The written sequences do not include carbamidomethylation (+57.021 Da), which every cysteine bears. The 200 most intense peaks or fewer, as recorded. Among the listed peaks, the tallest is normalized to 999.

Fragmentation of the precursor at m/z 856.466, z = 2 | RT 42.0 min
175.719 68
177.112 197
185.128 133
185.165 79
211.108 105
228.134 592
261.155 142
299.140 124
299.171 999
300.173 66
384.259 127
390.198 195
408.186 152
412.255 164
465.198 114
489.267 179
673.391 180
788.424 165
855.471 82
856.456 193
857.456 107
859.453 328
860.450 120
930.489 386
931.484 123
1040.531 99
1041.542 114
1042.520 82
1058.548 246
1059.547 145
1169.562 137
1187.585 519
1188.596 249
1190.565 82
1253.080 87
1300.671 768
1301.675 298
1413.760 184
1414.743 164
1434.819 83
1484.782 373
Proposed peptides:
1. VQAILEQAADALVEGGK: confident
Share of listed intensity explained: 78%
Backbone bonds with an ion: 11 of 16
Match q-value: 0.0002
Stretches of unproven order: V1-Q2, A9-D10, A11-L12, G15-K17
Fragment annotation: y3 +GGK = 261.155; y4 +E = 390.198; y5 +V = 489.267; y7 +AL = 673.391; y9 +AD = 859.453; y10 +A = 930.489; y11 +Q = 1058.548; y12 +E = 1187.585; y13 +L = 1300.671; y14 +I = 1413.760; y15 +A = 1484.782; b2 +VQ = 228.134; b3 +A = 299.171; b4 +I = 412.255; y11-H2O = 1040.531; b2-NH3 = 211.108; a4 = 384.259; internal AI = 185.128; b3 13C = 300.173; y9 13C = 860.450; y10 13C = 931.484; y11-H2O 13C = 1041.542; y11 13C = 1059.547; y12 13C = 1188.596; y13 13C = 1301.675

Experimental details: The sample originates from Nicotiana benthamiana. Recorded for this sample: material: leaf; treatment: biotin labelling; extract: streptavidin enrichment of biotinylated proteins. Protein digestion was performed with trypsin. Instrument and fragmentation method: Q Exactive, HCD.